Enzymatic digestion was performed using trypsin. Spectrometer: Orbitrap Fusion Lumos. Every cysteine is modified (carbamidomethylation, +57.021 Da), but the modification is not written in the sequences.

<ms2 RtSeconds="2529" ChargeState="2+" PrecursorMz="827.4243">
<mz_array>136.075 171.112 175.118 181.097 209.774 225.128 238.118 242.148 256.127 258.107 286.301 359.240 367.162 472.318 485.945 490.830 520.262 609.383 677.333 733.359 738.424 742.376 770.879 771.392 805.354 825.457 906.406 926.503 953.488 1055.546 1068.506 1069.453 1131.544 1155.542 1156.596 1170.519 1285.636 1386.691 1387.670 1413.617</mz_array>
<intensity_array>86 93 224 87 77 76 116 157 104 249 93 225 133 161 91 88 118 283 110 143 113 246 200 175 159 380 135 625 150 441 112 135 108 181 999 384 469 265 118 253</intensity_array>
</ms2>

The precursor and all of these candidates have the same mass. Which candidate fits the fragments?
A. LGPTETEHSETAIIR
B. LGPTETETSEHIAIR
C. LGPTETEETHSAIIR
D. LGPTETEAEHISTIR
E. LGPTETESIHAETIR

B, that is, LGPTETETSEHIAIR. In terms of matched b and y ions, the counts are 10 for A, 14 for B, 10 for C, 9 for D and 9 for E.

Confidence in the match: secure
Ions assigned: y1 +R 175.12, y3 +AI 359.24, y4 +I 472.32, y5 +H 609.38, y6 +E 738.42, y7 +S 825.46, y8 +T 926.50, y9 +E 1055.55, y10 +T 1156.60, y11 +E 1285.64, y12 +T 1386.69, y13²⁺ +P 742.38, y14²⁺ +G 770.88, b2 +LG 171.11, y13-H2O²⁺ 733.36, GPT-H2O internal 238.12, GPT internal 256.13